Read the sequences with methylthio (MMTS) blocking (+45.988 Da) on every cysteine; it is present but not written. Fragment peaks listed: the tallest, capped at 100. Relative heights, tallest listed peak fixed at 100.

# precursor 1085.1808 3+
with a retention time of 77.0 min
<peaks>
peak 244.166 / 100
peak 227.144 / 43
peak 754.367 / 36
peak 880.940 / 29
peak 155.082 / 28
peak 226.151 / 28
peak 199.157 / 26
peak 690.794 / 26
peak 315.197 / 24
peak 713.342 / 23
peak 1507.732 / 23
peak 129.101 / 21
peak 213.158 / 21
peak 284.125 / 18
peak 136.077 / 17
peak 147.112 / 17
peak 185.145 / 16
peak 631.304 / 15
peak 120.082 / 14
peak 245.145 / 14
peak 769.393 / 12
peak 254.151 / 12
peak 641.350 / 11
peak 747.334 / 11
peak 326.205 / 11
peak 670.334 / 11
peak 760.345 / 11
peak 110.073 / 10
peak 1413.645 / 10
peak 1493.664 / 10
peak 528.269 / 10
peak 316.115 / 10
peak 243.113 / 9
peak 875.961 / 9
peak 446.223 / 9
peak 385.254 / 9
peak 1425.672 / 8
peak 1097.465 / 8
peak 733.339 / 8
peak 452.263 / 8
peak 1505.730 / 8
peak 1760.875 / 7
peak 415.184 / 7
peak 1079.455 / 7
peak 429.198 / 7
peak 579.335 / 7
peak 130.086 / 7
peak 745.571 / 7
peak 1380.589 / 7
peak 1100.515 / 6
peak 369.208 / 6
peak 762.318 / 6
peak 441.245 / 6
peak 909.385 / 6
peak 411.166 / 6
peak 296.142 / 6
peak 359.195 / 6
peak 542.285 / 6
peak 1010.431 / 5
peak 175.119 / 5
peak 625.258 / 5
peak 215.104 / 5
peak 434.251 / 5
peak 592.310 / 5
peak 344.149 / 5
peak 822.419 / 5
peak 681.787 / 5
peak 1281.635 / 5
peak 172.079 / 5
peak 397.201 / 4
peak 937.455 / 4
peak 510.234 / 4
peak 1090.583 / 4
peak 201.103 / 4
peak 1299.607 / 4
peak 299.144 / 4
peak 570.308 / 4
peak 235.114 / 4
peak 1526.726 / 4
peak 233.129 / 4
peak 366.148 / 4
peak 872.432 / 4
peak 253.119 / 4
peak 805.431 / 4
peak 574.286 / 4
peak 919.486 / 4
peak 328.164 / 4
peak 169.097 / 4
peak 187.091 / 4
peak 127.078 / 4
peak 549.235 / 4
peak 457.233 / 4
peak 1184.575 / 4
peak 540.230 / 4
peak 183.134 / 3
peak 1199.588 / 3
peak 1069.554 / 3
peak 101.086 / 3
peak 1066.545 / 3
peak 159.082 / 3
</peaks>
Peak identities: imm. H at 110.073, imm. F at 120.082, y1-H2O at 129.101, y1-NH3 at 130.086, y1 at 147.112, PGV internal at 254.151, PEG internal at 284.125, b4 at 411.166, TSPE internal at 415.184, b5 at 510.234, b10-H2O++ at 540.230, b10++ at 549.235, y5 at 592.310, b6 at 625.258, b13-H2O++ at 681.787, b13++ at 690.794, b14++ at 747.334, y13++ at 754.367, b7 at 762.318, y7 at 805.431, y16-NH3++ at 872.432, y16++ at 880.940, b8 at 909.385, b9 at 1010.431, y9 at 1066.545, b10-H2O at 1079.455, b10 at 1097.465, y11 at 1281.635, b13 at 1380.589, b14 at 1493.664, y13 at 1507.732, y16 at 1760.875
Call: TGHDVDHFTSPEGIPGVPETNFNGRPNSFK, 0.99
PTMs: none
Error: -0.6 ppm
Matched intensity: 33%
Cleavages seen: 15 of 29
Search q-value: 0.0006
Neutral mass: 3252.521 Da

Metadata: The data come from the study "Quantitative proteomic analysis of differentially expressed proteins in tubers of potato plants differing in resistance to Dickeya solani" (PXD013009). Material from Solanum tuberosum was analysed. Conditions of this sample: material: tuber tissue. Protein cleavage by trypsin. Acquisition was done on Q Exactive.